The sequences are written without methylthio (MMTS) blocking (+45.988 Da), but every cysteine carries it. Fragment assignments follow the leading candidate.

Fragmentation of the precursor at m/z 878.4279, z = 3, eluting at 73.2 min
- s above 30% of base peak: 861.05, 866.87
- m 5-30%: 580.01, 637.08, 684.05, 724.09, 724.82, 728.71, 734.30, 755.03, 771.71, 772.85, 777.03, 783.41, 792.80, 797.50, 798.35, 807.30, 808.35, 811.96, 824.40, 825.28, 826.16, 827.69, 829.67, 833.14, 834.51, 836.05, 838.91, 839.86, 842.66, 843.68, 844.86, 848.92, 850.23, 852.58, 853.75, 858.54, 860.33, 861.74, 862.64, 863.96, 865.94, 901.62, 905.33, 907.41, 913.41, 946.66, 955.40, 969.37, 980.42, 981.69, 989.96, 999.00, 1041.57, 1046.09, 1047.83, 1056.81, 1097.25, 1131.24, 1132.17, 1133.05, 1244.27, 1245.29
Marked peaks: 580.01 is y5; 637.08 is y6; 797.50 is b15(2+); 807.30 is y8-18; 825.28 is y8; 826.16 is y8 13C; 833.14 is b16(2+); 861.05 is b17(2+); 955.40 is b19(2+); 969.37 is y10; 989.96 is b20-18(2+); 999.00 is b20(2+); 1047.83 is y20(2+); 1244.27 is b25(2+)
Leading candidate: VVAGVLHLGNIDFEEAGSTSGGCNLK (90%)
Precursor error: -0.2 ppm
Explained intensity: 22%
Protein: Unconventional myosin-VI (MYO6, Q9UM54)
Taxon: Homo sapiens
Observed mass: 2632.262 Da

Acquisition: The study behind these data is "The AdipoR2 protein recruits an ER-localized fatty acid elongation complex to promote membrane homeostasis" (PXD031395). Organisms in this study: Caenorhabditis elegans and Homo sapiens. The sample: material: whole worms; extract: anti-HA immunoprecipitate; method: Orbitrap Fusion, CID ion trap. Proteins were subjected to digestion with trypsin. The peptide ions were fragmented by CID. Fragment masses are of low resolution, good to about 0.5 m/z.